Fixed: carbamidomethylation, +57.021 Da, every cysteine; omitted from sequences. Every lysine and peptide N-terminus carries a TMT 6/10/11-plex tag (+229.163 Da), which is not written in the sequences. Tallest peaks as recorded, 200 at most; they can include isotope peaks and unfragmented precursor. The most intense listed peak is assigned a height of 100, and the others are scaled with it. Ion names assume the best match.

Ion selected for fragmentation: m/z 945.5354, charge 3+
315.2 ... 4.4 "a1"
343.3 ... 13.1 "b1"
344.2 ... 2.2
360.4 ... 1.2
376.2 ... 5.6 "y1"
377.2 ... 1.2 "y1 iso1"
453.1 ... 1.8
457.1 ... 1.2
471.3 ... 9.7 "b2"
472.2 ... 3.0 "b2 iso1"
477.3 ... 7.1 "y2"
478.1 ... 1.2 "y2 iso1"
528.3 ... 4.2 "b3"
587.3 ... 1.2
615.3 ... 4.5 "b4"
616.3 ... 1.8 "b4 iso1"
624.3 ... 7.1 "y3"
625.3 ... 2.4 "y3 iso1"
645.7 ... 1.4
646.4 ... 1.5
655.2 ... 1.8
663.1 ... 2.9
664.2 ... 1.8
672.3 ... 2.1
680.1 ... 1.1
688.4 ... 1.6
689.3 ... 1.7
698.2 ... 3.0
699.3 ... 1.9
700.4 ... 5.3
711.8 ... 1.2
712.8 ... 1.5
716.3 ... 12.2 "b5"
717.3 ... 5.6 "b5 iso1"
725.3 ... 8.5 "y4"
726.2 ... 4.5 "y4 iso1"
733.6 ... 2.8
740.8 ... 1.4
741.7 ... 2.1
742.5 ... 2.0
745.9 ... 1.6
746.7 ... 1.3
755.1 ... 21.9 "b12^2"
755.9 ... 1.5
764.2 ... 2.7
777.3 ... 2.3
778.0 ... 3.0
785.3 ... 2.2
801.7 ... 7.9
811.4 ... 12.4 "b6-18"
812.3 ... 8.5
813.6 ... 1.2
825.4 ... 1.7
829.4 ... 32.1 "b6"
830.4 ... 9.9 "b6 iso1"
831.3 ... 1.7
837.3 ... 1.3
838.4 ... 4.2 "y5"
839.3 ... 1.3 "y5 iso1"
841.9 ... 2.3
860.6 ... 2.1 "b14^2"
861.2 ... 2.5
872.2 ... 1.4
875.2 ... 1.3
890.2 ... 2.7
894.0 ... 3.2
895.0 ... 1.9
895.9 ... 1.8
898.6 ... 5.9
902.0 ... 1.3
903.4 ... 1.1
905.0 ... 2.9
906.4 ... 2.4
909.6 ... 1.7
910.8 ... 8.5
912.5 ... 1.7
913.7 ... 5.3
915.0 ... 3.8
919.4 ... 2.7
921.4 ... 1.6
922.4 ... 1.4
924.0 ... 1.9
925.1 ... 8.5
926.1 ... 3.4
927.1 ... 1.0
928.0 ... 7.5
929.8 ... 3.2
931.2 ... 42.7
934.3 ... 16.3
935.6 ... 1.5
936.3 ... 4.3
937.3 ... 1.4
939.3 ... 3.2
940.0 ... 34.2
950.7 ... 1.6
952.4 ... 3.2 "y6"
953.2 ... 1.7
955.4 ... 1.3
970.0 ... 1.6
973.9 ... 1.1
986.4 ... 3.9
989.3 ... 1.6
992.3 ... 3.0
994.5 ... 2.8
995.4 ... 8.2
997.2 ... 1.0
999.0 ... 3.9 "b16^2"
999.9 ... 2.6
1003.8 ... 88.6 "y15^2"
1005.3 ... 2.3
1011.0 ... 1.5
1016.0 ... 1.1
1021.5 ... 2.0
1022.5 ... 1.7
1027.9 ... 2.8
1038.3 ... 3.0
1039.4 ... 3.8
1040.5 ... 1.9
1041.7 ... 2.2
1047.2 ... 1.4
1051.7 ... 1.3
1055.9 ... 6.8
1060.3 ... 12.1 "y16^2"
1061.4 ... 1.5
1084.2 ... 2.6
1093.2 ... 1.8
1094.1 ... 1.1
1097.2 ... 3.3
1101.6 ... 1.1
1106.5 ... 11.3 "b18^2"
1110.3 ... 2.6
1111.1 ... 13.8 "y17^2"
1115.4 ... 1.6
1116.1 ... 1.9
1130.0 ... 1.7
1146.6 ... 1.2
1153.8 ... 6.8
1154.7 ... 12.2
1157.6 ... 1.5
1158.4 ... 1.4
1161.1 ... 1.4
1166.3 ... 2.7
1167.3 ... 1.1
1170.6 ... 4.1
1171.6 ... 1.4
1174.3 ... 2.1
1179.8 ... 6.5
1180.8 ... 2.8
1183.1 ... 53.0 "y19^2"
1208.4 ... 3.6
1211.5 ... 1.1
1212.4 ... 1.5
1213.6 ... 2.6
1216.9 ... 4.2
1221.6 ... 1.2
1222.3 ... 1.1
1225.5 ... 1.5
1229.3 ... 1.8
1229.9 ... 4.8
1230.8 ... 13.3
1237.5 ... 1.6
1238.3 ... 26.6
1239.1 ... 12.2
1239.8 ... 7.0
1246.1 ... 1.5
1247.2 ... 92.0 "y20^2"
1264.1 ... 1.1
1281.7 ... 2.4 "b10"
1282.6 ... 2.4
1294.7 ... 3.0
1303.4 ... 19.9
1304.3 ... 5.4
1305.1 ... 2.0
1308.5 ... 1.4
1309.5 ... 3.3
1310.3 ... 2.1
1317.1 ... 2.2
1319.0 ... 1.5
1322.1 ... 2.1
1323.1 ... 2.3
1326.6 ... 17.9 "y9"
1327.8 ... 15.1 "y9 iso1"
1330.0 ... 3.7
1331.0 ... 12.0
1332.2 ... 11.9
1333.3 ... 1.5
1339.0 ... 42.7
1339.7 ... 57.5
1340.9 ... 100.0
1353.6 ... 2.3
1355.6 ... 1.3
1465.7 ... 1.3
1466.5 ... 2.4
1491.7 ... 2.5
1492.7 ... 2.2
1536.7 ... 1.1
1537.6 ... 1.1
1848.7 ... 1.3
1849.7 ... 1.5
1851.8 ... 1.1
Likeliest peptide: IQGSTIPINQARPNYNLTFTK [near certain, 99%]
Modifications: only the fixed ones
Molecular formula: C122[13C]8H210N32[15N]2O36
Intensity explained: 39%
Neutral mass: 2833.584 Da
Order not shown by the fragments: P7-Q10, A11-R12, P13-N14

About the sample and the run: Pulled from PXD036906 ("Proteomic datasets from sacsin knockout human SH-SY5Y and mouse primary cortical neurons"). Sample origin: Mus musculus. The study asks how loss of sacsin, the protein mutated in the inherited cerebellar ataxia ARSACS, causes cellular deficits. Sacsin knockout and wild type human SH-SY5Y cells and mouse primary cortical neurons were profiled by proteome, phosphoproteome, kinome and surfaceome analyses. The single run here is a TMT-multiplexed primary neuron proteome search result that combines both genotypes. Digestion enzyme: trypsin. Fragmentation = CID. The fragment scans are low resolution (about ±0.5 m/z).